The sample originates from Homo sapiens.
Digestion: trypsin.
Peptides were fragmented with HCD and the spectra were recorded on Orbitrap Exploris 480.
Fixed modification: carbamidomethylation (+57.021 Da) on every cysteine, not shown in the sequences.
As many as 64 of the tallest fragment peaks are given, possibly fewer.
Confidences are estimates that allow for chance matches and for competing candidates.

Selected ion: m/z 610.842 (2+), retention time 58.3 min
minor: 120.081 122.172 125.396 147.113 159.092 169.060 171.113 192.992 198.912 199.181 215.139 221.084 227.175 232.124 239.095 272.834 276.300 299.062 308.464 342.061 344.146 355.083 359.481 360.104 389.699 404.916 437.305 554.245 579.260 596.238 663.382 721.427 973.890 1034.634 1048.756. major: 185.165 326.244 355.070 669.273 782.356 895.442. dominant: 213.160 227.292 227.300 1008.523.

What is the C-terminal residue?
K, lysine.

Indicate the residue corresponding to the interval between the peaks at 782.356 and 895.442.
The spacing comes out at 113.086. That corresponds to leucine or isoleucine (L/I), residue mass 113.084.

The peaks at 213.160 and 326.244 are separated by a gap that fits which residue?
A gap of 113.084 fits leucine or isoleucine (L/I), residue mass 113.084.

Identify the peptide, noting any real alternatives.
VLLLIDDEYK
How sure: 0.99

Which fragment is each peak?
- 147.11: y1
- 185.17: a2
- 213.16: b2
- 326.24: b3
- 344.15: internal-IDD
- 360.10: internal-DDE
- 554.25: y4
- 669.27: y5
- 782.36: y6
- 895.44: y7
- 1008.52: y8

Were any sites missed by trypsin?
Missed sites: 0.

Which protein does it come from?
ER membrane protein complex subunit 1 (EMC1, Q8N766), residues 639 to 648.

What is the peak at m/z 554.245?
m/z 554.245 is y4: the last 4 residues (DEYK), charge 1+.

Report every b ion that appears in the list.
b2 and b3.